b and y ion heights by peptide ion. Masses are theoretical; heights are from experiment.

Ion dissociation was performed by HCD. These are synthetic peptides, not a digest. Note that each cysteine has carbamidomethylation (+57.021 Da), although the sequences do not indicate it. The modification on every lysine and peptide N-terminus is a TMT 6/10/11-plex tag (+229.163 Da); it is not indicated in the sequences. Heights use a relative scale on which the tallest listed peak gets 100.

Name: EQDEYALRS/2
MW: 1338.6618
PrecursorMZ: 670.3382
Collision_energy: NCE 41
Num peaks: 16
106.05 1 y1
262.15 9 y2
359.21 32 b1
375.24 6 y3
446.27 9 y4
487.27 22 b2
602.30 89 b3
609.34 25 y5
617.82 5 b8^2+
731.34 100 b4
738.38 41 y6
853.41 5 y7
894.40 53 b5
965.44 33 b6
981.46 10 y8
1078.53 8 b7

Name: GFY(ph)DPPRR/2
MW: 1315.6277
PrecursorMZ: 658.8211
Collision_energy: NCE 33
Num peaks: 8
175.12 20 y1
287.19 2 b1
331.22 1 y2
434.26 1 b2
525.33 100 y4
571.77 1 b7^2+
792.32 77 b4
1142.52 2 b7

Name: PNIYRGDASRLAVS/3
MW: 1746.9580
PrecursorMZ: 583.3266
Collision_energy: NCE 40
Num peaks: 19
106.05 15 y1
205.12 18 y2
327.22 2 b1
437.26 28 b5^2+
441.27 88 b2
465.77 4 b6^2+
523.29 74 b7^2+
554.35 100 b3
558.80 23 b8^2+
602.32 28 b9^2+
632.37 13 y6
654.36 5 y12^2+
680.37 5 b10^2+
703.41 72 y7
711.38 10 y13^2+
717.41 20 b4
772.43 6 b12^2+
818.44 11 y8
875.46 38 y9

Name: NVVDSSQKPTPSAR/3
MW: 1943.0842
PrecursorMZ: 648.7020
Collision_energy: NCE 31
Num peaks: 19
175.12 9 y1
344.21 5 b1
430.24 2 y4
443.28 4 b2
493.30 5 y7^2+
542.35 3 b3
557.33 1 y8^2+
600.85 3 y9^2+
628.34 16 y6
644.36 100 y10^2+
657.38 39 b4
658.88 44 b8^2+
701.88 5 y11^2+
751.41 10 y12^2+
757.93 15 b10^2+
800.95 9 y13^2+
831.44 1 b6
849.97 5 b12^2+
885.49 15 b13^2+

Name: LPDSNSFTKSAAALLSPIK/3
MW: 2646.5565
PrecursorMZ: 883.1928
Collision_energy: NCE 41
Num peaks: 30
293.71 2 y3^2+
343.25 100 b1
376.28 83 y1
440.31 2 b2
489.36 10 y2
555.33 33 b3
586.41 80 y3
642.37 4 b4
673.44 51 y4
724.91 7 b9^2+
756.41 4 b5
768.43 11 b10^2+
779.01 4 y11^2+
786.53 18 y5
803.95 16 b11^2+
829.53 2 y12^2+
839.46 22 b12^2+
843.44 6 b6
874.98 27 b13^2+
899.61 10 y6
931.52 15 b14^2+
970.65 7 y7
988.07 4 b15^2+
990.51 3 b7
1031.58 2 b16^2+
1041.69 3 y8
1091.56 4 b8
1112.72 4 y9
1153.16 7 y18^2+
1199.76 5 y10

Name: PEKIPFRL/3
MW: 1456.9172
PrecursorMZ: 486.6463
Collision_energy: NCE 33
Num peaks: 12
132.10 9 y1
288.20 3 y2
407.27 33 b3^2+
435.27 2 y3
456.27 9 b2
463.81 100 b4^2+
501.84 16 y6^2+
512.33 2 b5^2+
532.32 17 y4
566.36 3 y7^2+
585.87 31 b6^2+
645.41 5 y5

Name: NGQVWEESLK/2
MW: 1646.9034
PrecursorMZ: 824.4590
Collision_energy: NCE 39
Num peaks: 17
344.21 37 b1
376.28 58 y1
401.23 28 b2
489.36 18 y2
529.29 100 b3
576.39 35 y3
628.36 47 b4
705.43 27 y4
814.44 19 b5
834.48 21 y5
943.48 18 b6
1020.56 25 y6
1072.53 14 b7
1119.62 7 y7
1159.56 8 b8
1272.64 3 b9
1304.70 3 y9